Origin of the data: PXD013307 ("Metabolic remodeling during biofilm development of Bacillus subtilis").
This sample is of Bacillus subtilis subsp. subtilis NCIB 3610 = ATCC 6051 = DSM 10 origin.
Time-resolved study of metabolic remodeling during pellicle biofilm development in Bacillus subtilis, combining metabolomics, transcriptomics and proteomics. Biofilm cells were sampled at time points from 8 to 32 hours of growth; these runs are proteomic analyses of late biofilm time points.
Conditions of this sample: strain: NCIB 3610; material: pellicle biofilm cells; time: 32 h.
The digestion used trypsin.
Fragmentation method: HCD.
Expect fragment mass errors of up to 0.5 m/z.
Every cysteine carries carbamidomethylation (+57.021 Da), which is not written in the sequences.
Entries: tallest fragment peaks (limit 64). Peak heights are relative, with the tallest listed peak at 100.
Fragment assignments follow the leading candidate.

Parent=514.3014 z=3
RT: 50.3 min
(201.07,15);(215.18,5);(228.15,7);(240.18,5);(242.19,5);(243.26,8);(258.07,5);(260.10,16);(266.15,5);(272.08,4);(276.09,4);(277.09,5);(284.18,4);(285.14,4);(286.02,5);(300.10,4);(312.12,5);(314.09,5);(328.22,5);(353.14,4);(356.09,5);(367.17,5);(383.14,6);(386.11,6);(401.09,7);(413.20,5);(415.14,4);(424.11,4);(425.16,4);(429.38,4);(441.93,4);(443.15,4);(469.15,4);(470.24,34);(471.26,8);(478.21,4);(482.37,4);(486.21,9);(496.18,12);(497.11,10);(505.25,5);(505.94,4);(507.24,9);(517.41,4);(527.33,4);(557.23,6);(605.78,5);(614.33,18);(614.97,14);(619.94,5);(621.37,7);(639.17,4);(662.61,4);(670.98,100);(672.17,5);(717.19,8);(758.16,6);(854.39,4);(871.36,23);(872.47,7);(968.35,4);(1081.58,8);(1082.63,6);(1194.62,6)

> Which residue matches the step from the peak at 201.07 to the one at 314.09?
A residue mass of 113.08, that of leucine or isoleucine (L/I), matches the observed gap of 113.02.

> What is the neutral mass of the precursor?
In daltons, 1539.882, from (m/z − 1.00728) × 3.

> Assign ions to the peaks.
201.07 = b2 | 260.10 = y2 | 314.09 = b3 | 470.24 = y4 | 471.26 = y4 M+1 | 557.23 = y9++ | 614.33 = y10++ | 670.98 = y11++ | 854.39 = y7

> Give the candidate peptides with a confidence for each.
SIINQMLRDPILK (99%)